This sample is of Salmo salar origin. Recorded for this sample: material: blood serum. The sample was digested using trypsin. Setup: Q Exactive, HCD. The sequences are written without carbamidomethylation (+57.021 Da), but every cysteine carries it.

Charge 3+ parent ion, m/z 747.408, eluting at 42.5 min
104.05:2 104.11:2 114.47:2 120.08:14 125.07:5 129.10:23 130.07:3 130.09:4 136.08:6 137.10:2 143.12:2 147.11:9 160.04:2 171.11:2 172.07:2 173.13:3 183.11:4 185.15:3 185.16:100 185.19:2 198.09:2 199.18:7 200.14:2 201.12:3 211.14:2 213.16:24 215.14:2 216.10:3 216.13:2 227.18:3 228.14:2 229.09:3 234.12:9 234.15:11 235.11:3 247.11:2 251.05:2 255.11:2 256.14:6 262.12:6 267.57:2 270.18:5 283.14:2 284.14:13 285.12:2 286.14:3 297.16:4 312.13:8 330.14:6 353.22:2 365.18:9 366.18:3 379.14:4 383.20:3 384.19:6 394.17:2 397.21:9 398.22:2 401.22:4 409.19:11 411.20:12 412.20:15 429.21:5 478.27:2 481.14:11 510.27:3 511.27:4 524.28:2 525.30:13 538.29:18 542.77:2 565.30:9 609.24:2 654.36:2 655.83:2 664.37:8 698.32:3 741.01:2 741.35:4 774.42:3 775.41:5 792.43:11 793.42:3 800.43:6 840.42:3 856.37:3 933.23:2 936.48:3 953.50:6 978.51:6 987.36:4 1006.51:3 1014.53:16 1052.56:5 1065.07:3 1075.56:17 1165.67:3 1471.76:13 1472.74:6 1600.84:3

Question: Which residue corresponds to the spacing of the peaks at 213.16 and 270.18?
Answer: The gap equals 57.02 and corresponds to glycine (G), which has a residue mass of 57.02.

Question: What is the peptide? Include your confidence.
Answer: IVGGNTVKPGEIPWQVSLMSK 99%

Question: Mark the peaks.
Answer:
ion	m/z
a2	185.16
b2	213.16
y1-H2O	129.10
y9²⁺	538.29
y9	1075.56
y19²⁺	1014.53
internal PWQ	412.20
y13	1471.76
y7	792.43
y2	234.15
y1	147.11
y5	565.30
y3	365.18
internal PGEI	397.21
y6	664.37
internal GGNT	330.14
y14²⁺	800.43
y8	978.51
y7-NH3	775.41
b3	270.18
b11	1052.56
internal PWQV	511.27
y1-NH3	130.09
internal TV-H2O	183.11
internal TV	201.12
b12	1165.67
internal TV-CO	173.13
internal NT	216.10
internal GGN	229.09
y7-H2O	774.42
imm(M)	104.05
y4	478.27
internal QV-CO	200.14
internal NT-H2O	198.09
b6-H2O	524.28
y2-H2O	216.13
internal QV	228.14
internal GN	172.07
internal IP	211.14

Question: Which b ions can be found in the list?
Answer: b2, b3, b11 and b12.

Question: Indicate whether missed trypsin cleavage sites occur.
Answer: None present.